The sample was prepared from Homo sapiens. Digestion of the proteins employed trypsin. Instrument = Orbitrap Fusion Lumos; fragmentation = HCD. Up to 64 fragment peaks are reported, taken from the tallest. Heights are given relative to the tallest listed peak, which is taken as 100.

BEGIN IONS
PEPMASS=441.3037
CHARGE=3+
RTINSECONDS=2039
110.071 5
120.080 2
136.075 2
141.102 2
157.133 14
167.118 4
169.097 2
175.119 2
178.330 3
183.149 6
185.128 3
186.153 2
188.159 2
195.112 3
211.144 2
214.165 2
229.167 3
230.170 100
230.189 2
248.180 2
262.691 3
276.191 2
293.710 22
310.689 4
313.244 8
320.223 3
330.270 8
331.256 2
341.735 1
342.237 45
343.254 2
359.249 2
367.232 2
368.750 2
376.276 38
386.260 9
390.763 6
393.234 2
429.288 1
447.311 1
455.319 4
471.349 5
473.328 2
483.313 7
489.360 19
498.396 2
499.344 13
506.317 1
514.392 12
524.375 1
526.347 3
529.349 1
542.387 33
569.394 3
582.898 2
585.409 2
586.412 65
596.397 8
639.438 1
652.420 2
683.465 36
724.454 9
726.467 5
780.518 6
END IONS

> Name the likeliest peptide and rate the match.
ALK[+229.1629]PPPIK[+229.1629], 99%

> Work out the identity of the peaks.
376.276 y1 +K[+229.1629]; 489.360 y2 +I; 586.412 y3 +P; 293.710 y3²⁺; 683.465 y4 +P; 342.237 y4²⁺; 780.518 y5 +P; 390.763 y5²⁺; 569.394 y6²⁺ +K[+229.1629]; 185.128 b2 +AL; 542.387 b3 +K[+229.1629]; 639.438 b4 +P; 320.223 b4²⁺; 368.750 b5²⁺ +P; 359.249 y1-NH3; 471.349 y2-H2O; 167.118 b2-H2O; 524.375 b3-H2O; 262.691 b3-H2O²⁺; 157.133 a2; 514.392 a3; 183.149 internal PI-CO; 195.112 internal PP; 211.144 internal PI; 455.319 internal K[+229.1629]P; 230.170 tag ion

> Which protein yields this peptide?
X-ray repair cross-complementing protein 6 (XRCC6, P12956), residues 280 to 287.

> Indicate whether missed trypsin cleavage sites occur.
No site was missed.

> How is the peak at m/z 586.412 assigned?
The m/z 586.412 peak is y3, meaning the last 3 residues (PIK), charge 1+.

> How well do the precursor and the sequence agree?
The calculated m/z equals 441.3039; accordingly, the error equals -0.5 ppm.